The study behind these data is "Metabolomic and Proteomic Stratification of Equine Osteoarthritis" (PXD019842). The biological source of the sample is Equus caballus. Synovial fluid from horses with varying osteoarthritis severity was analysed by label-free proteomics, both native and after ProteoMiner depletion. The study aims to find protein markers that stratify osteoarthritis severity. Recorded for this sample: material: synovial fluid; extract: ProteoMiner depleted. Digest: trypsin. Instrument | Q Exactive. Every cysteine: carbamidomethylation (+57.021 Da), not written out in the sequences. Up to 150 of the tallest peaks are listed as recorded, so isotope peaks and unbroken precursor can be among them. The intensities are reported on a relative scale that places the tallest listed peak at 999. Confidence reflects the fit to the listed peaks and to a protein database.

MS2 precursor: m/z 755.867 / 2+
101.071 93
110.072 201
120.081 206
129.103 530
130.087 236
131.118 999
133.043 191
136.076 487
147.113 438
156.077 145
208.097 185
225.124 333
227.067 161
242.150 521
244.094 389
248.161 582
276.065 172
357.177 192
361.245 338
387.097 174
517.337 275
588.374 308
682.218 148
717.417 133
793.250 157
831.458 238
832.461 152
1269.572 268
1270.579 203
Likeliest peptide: IQDCYNEAGVITK
Estimated probability: 99%
Calculated monoisotopic mass: 1509.7133 Da; Intensity explained: 72%; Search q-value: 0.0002; Neutral mass: 1509.719 Da
Labelled peaks: 248.161 (y2), 129.103 (y1-H2O), 242.150 (b2), 136.076 (imm(Y)), 147.113 (y1), 244.094 (int(QD)), 361.245 (y3), 225.124 (b2-NH3), 588.374 (y6), 517.337 (y5), 1269.572 (y11), 831.458 (y8), 130.087 (y1-NH3), 1270.579 (y11 13C), 357.177 (b3), 133.043 (imm(C(cam))), 276.065 (int(DC)), 832.461 (y8 13C), 717.417 (y7), 101.071 (imm(Q))